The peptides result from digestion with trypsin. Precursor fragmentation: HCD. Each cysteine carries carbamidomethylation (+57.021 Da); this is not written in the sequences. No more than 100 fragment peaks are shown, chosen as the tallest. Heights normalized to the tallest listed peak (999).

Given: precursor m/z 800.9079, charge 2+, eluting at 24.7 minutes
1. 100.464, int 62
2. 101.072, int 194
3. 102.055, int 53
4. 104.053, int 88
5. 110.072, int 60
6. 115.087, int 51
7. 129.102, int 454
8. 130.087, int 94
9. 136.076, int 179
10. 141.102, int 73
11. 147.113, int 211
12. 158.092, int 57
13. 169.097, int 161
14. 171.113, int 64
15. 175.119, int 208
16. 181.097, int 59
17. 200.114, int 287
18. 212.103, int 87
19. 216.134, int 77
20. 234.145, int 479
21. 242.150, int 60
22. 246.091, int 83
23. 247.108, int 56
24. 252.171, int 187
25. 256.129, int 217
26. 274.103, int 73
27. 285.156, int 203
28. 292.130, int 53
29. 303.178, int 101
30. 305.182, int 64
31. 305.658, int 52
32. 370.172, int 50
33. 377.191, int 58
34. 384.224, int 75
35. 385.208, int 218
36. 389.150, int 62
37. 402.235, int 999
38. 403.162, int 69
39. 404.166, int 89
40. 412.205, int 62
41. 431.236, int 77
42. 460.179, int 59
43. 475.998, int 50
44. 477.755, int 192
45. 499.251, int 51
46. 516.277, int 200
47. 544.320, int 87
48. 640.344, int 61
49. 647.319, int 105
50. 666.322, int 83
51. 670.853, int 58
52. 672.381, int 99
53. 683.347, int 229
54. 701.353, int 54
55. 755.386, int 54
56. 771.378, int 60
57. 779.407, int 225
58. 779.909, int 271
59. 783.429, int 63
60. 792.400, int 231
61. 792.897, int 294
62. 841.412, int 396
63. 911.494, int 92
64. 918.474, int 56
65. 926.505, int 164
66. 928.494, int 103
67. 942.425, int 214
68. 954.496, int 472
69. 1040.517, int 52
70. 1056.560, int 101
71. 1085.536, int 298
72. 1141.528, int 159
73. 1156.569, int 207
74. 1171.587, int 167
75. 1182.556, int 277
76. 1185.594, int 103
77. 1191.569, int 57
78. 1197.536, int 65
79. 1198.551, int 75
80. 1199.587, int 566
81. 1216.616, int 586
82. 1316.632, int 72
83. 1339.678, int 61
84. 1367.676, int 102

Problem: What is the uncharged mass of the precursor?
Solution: First m/z − 1.00728, then × 2: 1599.801 Da.

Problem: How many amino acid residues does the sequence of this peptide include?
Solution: 15 residues in total.

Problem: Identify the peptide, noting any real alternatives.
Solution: [Carbamyl]-RPISADSAIMNPASK - 85%; or something else - 15%

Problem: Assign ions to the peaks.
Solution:
| m/z | ion |
|---|---|
| 104.053 | imm M |
| 129.102 | y1-H2O |
| 130.087 | y1-NH3 |
| 141.102 | internal-PA-CO |
| 147.113 | y1 |
| 169.097 | internal-PA |
| 200.114 | b1 |
| 212.103 | internal-NP |
| 216.134 | y2-H2O |
| 234.145 | y2 |
| 246.091 | internal-MN |
| 256.129 | internal-PAS |
| 274.103 | internal-SAD |
| 305.182 | y3 |
| 370.172 | internal-NPAS |
| 384.224 | y4-H2O |
| 385.208 | y4-NH3 |
| 402.235 | y4 |
| 412.205 | b8-H2O++ |
| 477.755 | b9++ |
| 499.251 | y5-NH3 |
| 516.277 | y5 |
| 647.319 | y6 |
| 666.322 | b6-NH3 |
| 683.347 | b6 |
| 701.353 | y14++ |
| 792.400 | precursor-NH3++ |
| 792.897 | precursor-NH3++ M+1 |
| 841.412 | b8 |
| 918.474 | y9 |
| 926.505 | a9 |
| 954.496 | b9 |
| 1085.536 | b10 |
| 1171.587 | a11 |
| 1182.556 | b11-NH3 |
| 1191.569 | y12 |
| 1199.587 | b11 |
| 1339.678 | a13 |
| 1367.676 | b13 |

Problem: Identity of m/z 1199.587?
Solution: m/z 1199.587 represents b11, namely the first 11 residues (RPISADSAIMN), charge 1+.

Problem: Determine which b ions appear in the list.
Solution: b1, b6, b8, b9, b10, b11 and b13.